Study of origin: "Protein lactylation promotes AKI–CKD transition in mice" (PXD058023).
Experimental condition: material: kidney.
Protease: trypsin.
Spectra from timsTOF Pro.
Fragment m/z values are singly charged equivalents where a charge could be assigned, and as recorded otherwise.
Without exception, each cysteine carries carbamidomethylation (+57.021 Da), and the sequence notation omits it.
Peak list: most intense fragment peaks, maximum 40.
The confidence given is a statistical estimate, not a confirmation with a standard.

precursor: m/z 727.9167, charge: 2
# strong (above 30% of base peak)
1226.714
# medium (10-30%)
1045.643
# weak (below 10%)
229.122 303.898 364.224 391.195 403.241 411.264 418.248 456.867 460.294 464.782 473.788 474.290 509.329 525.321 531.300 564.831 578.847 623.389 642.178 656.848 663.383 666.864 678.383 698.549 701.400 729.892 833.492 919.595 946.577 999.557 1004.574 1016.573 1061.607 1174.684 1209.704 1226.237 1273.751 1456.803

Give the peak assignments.
701.400 y_6+, 1016.573 y_8+, 1226.714 y_10+, 678.383 y_11++, 229.122 b_2+, 1004.574 b_8+, 1061.607 b_9+, 531.300 b_9++, 1174.684 b_10+, 1273.751 b_11+, 999.557 y_8-NH3+, 1209.704 y_10-NH3+, 578.847 b_10-H2O++, 663.383 int(PITK[+86.0368]H)

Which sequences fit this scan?
1) VEPITK[+86.0368]HIGLVY (high, 90%)

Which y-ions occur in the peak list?
y6, y8, y10 and y11.

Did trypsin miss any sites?
Zero missed sites.

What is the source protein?
Proteasome subunit alpha type-2 (Psma2, P49722), residues 65 to 76.

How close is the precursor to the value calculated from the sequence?
m/z calculated: 727.9163. Resulting error: +0.5 ppm.